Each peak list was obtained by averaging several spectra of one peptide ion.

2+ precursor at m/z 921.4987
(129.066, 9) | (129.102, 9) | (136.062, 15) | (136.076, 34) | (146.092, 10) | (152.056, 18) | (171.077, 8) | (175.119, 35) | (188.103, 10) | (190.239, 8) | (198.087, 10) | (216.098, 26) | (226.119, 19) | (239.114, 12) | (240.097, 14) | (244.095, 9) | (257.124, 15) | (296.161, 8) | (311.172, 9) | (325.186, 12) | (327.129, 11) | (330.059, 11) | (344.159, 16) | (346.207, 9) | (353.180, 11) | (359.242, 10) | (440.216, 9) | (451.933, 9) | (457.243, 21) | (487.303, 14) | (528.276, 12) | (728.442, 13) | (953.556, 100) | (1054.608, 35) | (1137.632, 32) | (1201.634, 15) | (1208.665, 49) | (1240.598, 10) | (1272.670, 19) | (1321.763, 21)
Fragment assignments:
y8: 953.556
y11-64: 1208.665
y9: 1054.608
y1: 175.119
y10-64: 1137.632
y12-64: 1321.763
b4: 457.243
y11: 1272.670
int SQQ: 344.159
y10: 1201.634
y4: 487.303
y6: 728.442
y3: 359.242
b3-18: 311.172
b4-17: 440.216
Shortlist:
* LSQQLAM[Oxidation]TPQLQQAIR, probability 99%
Monoisotopic mass: 1840.9829 Da
Protein match: RNA polymerase sigma-54 factor (rpoN, P24255)
Protein's organism: Escherichia coli
Stretches of unproven order: L1-Q4, P9-Q10, L11-Q12, A14-I15

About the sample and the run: The sample was sourced from Escherichia coli. Frag. method: HCD.